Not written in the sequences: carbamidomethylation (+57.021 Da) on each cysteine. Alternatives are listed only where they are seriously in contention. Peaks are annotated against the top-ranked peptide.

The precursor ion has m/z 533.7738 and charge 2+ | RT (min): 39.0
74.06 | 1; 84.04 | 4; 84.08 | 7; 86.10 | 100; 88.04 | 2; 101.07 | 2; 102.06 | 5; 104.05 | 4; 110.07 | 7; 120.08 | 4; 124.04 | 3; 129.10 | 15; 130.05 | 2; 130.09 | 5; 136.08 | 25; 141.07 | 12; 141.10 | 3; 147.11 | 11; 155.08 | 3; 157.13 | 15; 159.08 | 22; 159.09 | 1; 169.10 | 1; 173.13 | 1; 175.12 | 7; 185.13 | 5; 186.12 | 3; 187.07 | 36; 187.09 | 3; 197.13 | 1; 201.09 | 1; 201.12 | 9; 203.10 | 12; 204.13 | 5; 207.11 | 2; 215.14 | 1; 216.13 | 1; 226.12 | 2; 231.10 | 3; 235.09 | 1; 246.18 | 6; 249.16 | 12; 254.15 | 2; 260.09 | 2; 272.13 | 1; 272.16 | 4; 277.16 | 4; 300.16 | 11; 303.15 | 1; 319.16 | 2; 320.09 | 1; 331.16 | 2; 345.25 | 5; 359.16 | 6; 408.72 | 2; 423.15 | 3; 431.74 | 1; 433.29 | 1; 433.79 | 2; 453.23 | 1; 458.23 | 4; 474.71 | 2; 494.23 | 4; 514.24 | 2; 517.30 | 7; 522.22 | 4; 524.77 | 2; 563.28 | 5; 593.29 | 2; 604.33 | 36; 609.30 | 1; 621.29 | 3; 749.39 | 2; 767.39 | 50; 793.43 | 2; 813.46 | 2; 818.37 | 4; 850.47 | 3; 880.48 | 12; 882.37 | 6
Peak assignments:
| m/z | ion |
|---|---|
| 147.11 | y1 +K |
| 246.18 | y2 +V |
| 345.25 | y3 +V |
| 517.30 | y5 +GD |
| 604.33 | y6 +S |
| 767.39 | y7 +Y |
| 880.48 | y8 +I |
| 187.07 | b2 +GE |
| 300.16 | b3 +I |
| 129.10 | y1-H2O |
| 130.09 | y1-NH3 |
| 749.39 | y7-H2O |
| 431.74 | y8-H2O²⁺ |
| 159.08 | a2 |
| 272.16 | a3 |
| 524.77 | prec-H2O²⁺ |
| 249.16 | int. IY-CO |
| 260.09 | int. SGD |
| 272.13 | int. GDV |
| 277.16 | int. IY |
| 359.16 | int. SGDV |
| 423.15 | int. YSGD |
| 84.04 | immonium E-H2O |
| 84.08 | immonium K-NH3 |
| 86.10 | immonium L/I |
| 88.04 | immonium D |
| 102.06 | immonium E |
| 136.08 | immonium Y |
Peptide candidates:
1. GEIYSGDVVK - firm, 99%
Intensity explained: 69%
Bond coverage: 7 of 9
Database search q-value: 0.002
Order not shown by the fragments: G1-E2, G6-D7

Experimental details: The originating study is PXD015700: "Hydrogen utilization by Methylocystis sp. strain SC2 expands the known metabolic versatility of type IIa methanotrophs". The origin of the sample is Methylocystis hydrogenophila. Sample details: strain: SC2; material: cells. The sample was digested using trypsin. Mass spectrometer used: Q Exactive.